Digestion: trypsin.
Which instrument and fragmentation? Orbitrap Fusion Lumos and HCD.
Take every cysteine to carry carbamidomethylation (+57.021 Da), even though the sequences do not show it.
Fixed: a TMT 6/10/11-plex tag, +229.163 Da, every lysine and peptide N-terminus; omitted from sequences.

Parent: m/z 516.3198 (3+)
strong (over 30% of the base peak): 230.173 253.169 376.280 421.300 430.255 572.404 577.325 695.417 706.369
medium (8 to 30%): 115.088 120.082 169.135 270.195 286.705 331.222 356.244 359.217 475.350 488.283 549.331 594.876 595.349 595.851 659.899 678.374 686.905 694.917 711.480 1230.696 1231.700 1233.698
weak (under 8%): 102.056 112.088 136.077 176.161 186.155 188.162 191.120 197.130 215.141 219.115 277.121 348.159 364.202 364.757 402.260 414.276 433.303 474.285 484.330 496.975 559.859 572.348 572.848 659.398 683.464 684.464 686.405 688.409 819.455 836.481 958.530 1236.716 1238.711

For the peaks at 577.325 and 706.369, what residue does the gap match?
gap=129.044; residue=glutamate (E); residue mass=129.043

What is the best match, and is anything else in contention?
EAFELRPVK (99%)

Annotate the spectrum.
376.280 [y1], 475.350 [y2], 572.404 [y3], 286.705 [y3(2+)], 364.757 [y4(2+)], 421.300 [y5(2+)], 594.876 [y8(2+)], 359.217 [b1], 430.255 [b2], 577.325 [b3], 706.369 [b4], 819.455 [b5], 488.283 [b6(2+)], 711.480 [y4-NH3], 356.244 [y4-NH3(2+)], 958.530 [b6-NH3], 331.222 [a1], 402.260 [a2], 549.331 [a3], 678.374 [a4], 169.135 [internal-PV-CO], 191.120 [internal-AF-CO], 197.130 [internal-PV], 219.115 [internal-AF], 270.195 [internal-LR], 277.121 [internal-FE], 348.159 [internal-AFE], 102.056 [imm. E], 112.088 [imm. R-NH3], 120.082 [imm. F], 230.173 [whole tag]

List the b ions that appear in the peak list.
b1, b2, b3, b4, b5 and b6.

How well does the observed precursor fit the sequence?
That is an error of +5.9 ppm, since the calculated m/z is 516.3168.

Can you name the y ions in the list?
y1, y2, y3, y4, y5 and y8.